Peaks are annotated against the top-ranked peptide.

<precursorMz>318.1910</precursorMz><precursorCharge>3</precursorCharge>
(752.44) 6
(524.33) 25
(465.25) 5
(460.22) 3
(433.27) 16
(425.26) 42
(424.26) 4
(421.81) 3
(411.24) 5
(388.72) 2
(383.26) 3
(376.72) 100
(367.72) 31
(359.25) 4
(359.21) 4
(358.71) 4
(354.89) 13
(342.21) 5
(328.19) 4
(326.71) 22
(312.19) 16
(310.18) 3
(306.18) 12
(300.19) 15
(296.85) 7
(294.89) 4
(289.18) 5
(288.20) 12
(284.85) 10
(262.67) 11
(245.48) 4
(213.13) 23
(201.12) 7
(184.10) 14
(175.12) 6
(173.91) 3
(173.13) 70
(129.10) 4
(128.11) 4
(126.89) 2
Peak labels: a2 = 173.13 | y1 = 175.12 | b2 = 201.12 | y3^2 = 213.13 | y4^2 = 262.67 | y2 = 288.20 | y6^3 = 289.18 | int K[Succinyl]V-CO = 300.19 | p-H2O^3 = 312.19 | int K[Succinyl]V = 328.19 | int IK[Succinyl] = 342.21 | y5^2 = 376.72 | y3 = 425.26 | y6^2 = 433.27 | y4 = 524.33 | y5 = 752.44
Hits:
1) SIK[Succinyl]VHLR	0.90
Modifications: succinylation on K3; Elemental formula: C42H73N13O12; Monoisotopic mass: 951.5502 Da; Explained intensity: 68%; Bond coverage: 6 of 6; Source protein: Rotenone-insensitive NADH-ubiquinone oxidoreductase, mitochondrial (NDI1, P32340); Protein's organism: Saccharomyces cerevisiae; Observed mass: 951.551 Da; Residues whose order the peaks leave open: none

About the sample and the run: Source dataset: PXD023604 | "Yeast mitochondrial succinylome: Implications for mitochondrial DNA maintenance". Sample organism: Saccharomyces cerevisiae. Sample details: material: mitochondria (mitoplasts); genotype: wild type; extract: anti-succinyllysine enrichment. The digestion used trypsin. Instrument: LTQ Orbitrap Elite, HCD.